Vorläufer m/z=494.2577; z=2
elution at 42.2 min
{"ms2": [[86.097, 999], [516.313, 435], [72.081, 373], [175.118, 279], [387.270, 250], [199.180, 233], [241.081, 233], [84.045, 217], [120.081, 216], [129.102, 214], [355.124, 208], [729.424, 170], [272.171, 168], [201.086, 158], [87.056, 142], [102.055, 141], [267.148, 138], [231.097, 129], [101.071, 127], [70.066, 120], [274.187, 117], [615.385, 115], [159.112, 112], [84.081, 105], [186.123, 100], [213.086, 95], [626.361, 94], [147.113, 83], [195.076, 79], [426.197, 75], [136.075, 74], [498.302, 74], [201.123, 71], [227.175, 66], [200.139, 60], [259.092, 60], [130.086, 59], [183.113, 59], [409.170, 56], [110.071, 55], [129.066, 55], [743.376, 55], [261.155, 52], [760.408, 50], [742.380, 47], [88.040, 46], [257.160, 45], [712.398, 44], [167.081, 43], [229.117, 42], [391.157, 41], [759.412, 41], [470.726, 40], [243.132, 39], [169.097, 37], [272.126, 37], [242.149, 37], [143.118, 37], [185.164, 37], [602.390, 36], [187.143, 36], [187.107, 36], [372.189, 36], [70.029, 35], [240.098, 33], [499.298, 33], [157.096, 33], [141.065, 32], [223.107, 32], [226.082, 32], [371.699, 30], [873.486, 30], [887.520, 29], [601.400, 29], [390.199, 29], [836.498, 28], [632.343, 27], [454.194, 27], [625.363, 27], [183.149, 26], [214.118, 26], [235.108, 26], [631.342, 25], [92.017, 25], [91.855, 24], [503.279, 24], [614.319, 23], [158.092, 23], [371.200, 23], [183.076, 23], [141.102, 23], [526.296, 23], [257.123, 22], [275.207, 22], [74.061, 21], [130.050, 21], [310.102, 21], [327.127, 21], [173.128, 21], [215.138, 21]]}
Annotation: y_1 175.118, y_2 274.187, y_3 387.270, y_4 516.313, y_5 615.385, y_6 729.424, b_2 259.092, y_1-NH3 158.092, y_2-NH3 257.160, y_4-H2O 498.302, y_6-NH3 712.398, b_2-H2O 241.081, b_3-H2O 355.124, b_4-H2O 454.194, a_1 102.055, a_2 231.097, internal NV-CO 186.123, internal VE-CO 201.123, internal NV 214.118, internal EL-CO 215.138, internal VE 229.117, internal EL 243.132, imm. V 72.081, imm. E-H2O 84.045, imm. L/I 86.097, imm. N 87.056
Leading candidate: EENVELVR, probability 99%
Chemical formula: C41H70N12O16 | Calculated monoisotopic mass: 986.5033 Da | Matched intensity: 52%

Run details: Taxon: Saccharomyces cerevisiae. The sample: strain: S288c (ATCC 204508); material: tryptic digest of whole cells with spiked-in protein digests; spike-in mixture: sample 1. Peptides were generated by digestion with trypsin. Precursors were fragmented using HCD; instrument: Q Exactive.